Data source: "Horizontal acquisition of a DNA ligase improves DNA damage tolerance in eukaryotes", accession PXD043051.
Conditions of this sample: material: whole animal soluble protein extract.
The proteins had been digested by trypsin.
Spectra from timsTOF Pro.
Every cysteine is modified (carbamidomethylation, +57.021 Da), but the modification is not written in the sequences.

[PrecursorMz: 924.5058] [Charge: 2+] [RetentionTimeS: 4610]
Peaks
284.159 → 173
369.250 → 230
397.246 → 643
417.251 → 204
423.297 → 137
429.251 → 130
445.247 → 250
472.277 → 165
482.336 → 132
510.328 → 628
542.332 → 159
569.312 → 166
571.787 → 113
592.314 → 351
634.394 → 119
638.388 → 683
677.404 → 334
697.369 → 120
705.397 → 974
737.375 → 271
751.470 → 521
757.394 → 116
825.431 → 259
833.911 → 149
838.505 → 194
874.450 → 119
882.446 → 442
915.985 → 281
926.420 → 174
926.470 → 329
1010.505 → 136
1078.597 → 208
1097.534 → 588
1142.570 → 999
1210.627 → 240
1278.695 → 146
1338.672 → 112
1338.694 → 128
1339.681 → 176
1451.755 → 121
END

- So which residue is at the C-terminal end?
  Lysine, K.

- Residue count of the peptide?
  Residue count: 18.

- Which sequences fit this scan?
  1. SPVIIQISQGGAQFFAGK: secure

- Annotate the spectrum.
  b3 (284.159) | a4 (369.250) | b4 (397.246) | int. PVII (423.297) | a5 (482.336) | b5 (510.328) | y5 (569.312) | b6 (638.388) | y6 (697.369) | b7 (751.470) | y8 (825.431) | b8 (838.505) | y9 (882.446) | precursor-NH3++ (915.985) | y10 (1010.505) | y11 (1097.534) | y12 (1210.627) | y13 (1338.672) | y13 iso1 (1339.681) | y14 (1451.755)

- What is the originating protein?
  fructose-bisphosphate aldolase (EDS130_LOCUS32569, A0A815GF38, Adineta ricciae), residues 54 to 71 (shared; other genes: 1).